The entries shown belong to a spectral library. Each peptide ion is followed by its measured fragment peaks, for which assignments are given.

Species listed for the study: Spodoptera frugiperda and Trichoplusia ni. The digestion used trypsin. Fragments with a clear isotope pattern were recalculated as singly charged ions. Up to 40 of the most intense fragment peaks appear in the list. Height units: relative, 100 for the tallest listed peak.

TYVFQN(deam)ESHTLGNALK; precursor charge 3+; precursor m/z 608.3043
120.081 <15> <imm F>
129.102 <6> <y1-H2O>
130.086 <3> <y1-NH3>
136.076 <19> <imm Y>
147.113 <11> <y1>
159.092 <3>
165.055 <3>
165.102 <7>
178.212 <7>
200.140 <11>
219.149 <10> <int(VF-CO)>
237.124 <100> <a2>
247.145 <3> <int(VF)>
265.119 <53> <b2>
276.136 <6> <int(FQ)>
364.188 <8> <b3>
470.766 <3> <y9(2+)>
502.302 <8> <y5>
539.776 <3>
559.735 <3>
615.381 <6> <y6>
712.848 <8>
716.433 <9> <y7>
787.421 <3>
817.494 <3>
829.446 <3>
874.515 <12>
925.408 <3>
940.518 <19> <y9>
989.546 <24>
1069.570 <8> <y10>
1167.593 <3>
1184.597 <42> <y11>
1295.628 <50> <y12-NH3>
1312.651 <14> <y12>
1313.638 <3>
1441.716 <10> <y13-H2O>
1459.719 <55> <y13>
1541.781 <8> <y14-NH3>
1558.794 <22> <y14>
Est. probability: 98%

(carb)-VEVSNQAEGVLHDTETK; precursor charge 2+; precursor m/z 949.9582
121.673 <11>
129.251 <12>
143.082 <53> <b1>
171.381 <15>
184.668 <12>
231.175 <15>
237.102 <13>
247.770 <14>
272.124 <100> <b2>
294.019 <14>
371.191 <20> <b3>
461.754 <16>
593.281 <32> <y5>
730.331 <27> <y6>
731.348 <18>
843.423 <58> <y7>
999.511 <57> <y9>
1128.549 <26> <y10>
1199.580 <53> <y11>
1528.734 <70> <y14>
1529.676 <20>
Est. probability: 85%

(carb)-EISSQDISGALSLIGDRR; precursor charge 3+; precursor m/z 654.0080
129.102 <4>
145.061 <7> <a1>
147.113 <1>
157.097 <2>
173.041 <1>
173.056 <22> <b1>
175.119 <2> <y1>
183.056 <1>
197.128 <1>
215.139 <4>
286.139 <5> <b2>
331.128 <1>
331.220 <8> <y2>
361.028 <1>
418.156 <1> <int(SSQD)>
495.279 <1>
529.306 <1> <y10(2+)>
630.380 <1>
646.313 <1>
704.437 <3>
742.406 <3> <y14-NH3(2+)>
795.424 <7>
828.940 <3> <y16-H2O(2+)>
829.433 <4> <y16-NH3(2+)>
830.424 <1>
895.997 <1>
923.458 <1>
925.811 <1>
1089.607 <1>
1127.618 <2> <y11-NH3>
1144.642 <11> <y11>
1150.566 <5>
1257.727 <21> <y12>
1372.759 <18> <y13>
1484.792 <4>
1500.820 <14> <y14>
1587.848 <32> <y15>
1638.849 <7>
1674.878 <100> <y16>
1787.960 <32> <y17>
Est. probability: 85%